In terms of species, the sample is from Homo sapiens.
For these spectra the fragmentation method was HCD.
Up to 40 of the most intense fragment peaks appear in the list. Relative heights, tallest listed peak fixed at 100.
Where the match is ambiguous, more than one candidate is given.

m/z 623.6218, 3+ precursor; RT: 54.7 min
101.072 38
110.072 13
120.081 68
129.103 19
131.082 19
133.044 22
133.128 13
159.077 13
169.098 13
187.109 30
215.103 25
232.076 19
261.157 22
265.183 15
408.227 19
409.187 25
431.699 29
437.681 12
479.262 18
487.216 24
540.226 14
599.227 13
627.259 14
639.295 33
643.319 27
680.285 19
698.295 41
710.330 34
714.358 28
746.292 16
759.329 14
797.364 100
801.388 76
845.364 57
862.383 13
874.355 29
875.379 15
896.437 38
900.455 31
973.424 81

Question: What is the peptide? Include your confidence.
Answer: VDMGHSAFQVSAC(cam)AFNK (confidence 0.99)

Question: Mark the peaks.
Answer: y2 (261.16), y2(2+) (131.08), y3 (408.23), y4 (479.26), y5 (639.30), y6 (710.33), y7 (797.36), y8 (896.44), b2 (215.10), b5 (540.23), b6 (627.26), b7 (698.30), b8 (845.36), b9 (973.42), b9(2+) (487.22), y1-18 (129.10), b7-18 (680.29), a2 (187.11), int. SA (159.08), int. AC(cam) (232.08), Imm-Q (101.07), Imm-H (110.07), Imm-F (120.08), Imm-C(cam) (133.04)

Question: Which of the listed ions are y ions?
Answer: y2, y3, y4, y5, y6, y7 and y8.